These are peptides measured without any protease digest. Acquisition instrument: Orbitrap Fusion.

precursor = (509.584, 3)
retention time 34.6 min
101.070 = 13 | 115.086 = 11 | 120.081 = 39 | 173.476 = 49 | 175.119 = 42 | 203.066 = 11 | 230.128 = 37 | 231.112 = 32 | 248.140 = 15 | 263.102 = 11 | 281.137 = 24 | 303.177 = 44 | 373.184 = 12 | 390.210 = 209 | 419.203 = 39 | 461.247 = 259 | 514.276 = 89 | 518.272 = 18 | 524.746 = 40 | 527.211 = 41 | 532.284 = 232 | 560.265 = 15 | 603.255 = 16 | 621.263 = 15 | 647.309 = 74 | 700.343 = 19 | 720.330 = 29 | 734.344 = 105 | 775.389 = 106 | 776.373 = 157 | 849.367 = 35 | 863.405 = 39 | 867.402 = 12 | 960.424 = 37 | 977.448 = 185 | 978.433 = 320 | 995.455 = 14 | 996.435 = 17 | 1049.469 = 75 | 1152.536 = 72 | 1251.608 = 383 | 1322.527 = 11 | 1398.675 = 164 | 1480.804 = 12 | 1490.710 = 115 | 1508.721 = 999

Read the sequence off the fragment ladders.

With m/z 509.584 and charge 3+, the precursor has a neutral mass of 1525.730 Da.

The y ions, taken from the C-terminus, build up from water plus a proton (19.018):
y1 175.119: +156.101 = R
y2 303.177: +128.058 = Q
y3 390.210: +87.033 = S
y4 461.247: +71.037 = A
y5 532.284: +71.037 = A
y6 647.309: +115.025 = D
y7 734.344: +87.035 = S
y8 849.367: +115.023 = D
y9 996.435: +147.068 = F
y10 1152.536: +156.101 = R
y11 1251.608: +99.072 = V
y12 1398.675: +147.067 = F
Last y ion to MH+: 128.06 = Q

With a calculated mass of 1525.727 Da, QFVRFDSDAASQR is the matched peptide.

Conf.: 0.99
Explained peaks: 175.119 (y1), 303.177 (y2), 390.210 (y3), 461.247 (y4), 532.284 (y5), 647.309 (y6), 734.344 (y7), 849.367 (y8), 996.435 (y9), 1152.536 (y10), 1251.608 (y11), 1398.675 (y12), 995.455 (b8), 373.184 (y3-17), 514.276 (b4-17), 775.389 (b6-18), 776.373 (b6-17), 863.405 (b7-17), 977.448 (b8-18), 978.433 (b8-17), 1049.469 (b9-17), 524.746 (b9-18(2+)), 560.265 (b10-18(2+)), 101.070 (a1), 248.140 (a2), 203.066 (int DS), 263.102 (int FD), 419.203 (int RFD), 518.272 (int VRFD), 120.081 (F immonium)